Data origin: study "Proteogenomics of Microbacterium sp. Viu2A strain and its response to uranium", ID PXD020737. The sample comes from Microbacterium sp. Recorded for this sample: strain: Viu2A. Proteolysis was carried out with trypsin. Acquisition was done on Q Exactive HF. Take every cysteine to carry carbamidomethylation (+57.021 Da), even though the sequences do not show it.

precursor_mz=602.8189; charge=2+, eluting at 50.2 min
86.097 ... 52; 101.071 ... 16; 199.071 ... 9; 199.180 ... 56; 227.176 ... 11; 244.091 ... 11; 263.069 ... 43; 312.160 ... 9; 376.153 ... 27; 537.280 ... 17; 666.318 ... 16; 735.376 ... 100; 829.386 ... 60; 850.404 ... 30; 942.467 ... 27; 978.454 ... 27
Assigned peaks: 735.376 -> y6, 850.404 -> y7, 978.454 -> y8, 227.176 -> b2, 537.280 -> y9-H2O^2, 199.180 -> a2, 244.091 -> int. QD, 86.097 -> immonium L/I, 101.071 -> immonium Q
Top hit: ILQDPNTTFR (good, 90%)
Mods: none
Calculated monoisotopic mass: 1203.6248 Da
Share of listed intensity explained: 63%
Bonds covered: 3 of 9
Residues the ladder does not order: P5-R10
Another precursor seems to contribute: M(ox)DLYEYQAR (2+, m/z 602.77): 263.069 -> b2, 376.153 -> b3, 666.318 -> y5, 829.386 -> y6, 942.467 -> y7